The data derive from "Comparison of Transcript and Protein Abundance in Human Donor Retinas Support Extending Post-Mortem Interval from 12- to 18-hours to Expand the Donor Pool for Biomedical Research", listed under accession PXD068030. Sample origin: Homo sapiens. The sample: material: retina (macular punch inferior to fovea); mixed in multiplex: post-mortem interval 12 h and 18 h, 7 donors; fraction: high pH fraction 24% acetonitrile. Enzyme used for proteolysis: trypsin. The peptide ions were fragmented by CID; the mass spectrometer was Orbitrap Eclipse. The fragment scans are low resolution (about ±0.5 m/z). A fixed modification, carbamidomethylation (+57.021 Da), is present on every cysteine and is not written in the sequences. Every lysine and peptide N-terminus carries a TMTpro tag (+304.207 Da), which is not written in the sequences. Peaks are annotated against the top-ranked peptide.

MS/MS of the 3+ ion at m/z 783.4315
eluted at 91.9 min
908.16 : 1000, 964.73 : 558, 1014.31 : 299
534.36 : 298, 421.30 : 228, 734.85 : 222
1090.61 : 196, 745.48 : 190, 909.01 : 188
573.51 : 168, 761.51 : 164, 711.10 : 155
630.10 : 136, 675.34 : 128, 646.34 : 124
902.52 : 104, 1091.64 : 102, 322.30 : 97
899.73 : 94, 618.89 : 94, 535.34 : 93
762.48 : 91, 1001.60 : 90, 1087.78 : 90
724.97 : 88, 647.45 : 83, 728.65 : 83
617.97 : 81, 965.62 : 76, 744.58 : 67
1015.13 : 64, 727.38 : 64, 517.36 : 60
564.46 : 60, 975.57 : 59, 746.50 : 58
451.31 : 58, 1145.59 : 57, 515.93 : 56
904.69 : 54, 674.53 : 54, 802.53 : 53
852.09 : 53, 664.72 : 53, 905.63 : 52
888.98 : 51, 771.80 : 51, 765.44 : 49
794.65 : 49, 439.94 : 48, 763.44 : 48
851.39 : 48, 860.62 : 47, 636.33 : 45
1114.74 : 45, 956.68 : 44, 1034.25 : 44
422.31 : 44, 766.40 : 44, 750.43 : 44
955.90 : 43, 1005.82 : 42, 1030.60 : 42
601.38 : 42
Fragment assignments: {"y2 +FR": 322.30, "y3 +V": 421.30, "y4 +I": 534.36, "y5 +I": 647.45, "y6 +N": 761.51, "y7 +V": 860.62, "y8 +D": 975.57, "y9 +D": 1090.61, "b3 +VIE": 646.34, "b4 +V": 745.48, "b7 +GNN": 1030.60, "b8 +D": 1145.59, "b8++": 573.51, "b9++ +I": 630.10, "b14++": 908.16, "b15++ +I": 964.73, "b16++ +V": 1014.31, "b17++ +F": 1087.78, "y3 iso1": 422.31, "y4 iso1": 535.34, "b4 iso1": 746.50, "y6 iso1": 762.48, "y9 iso1": 1091.64}
Assignment: VIEVGNNDIDDVNIIVFR, very strong, 99%
Molecular formula: C98[13C]7H171N25[15N]2O33
Theoretical neutral mass: 2347.2708 Da
Error: +0.8 ppm
Observed mass: 2347.273 Da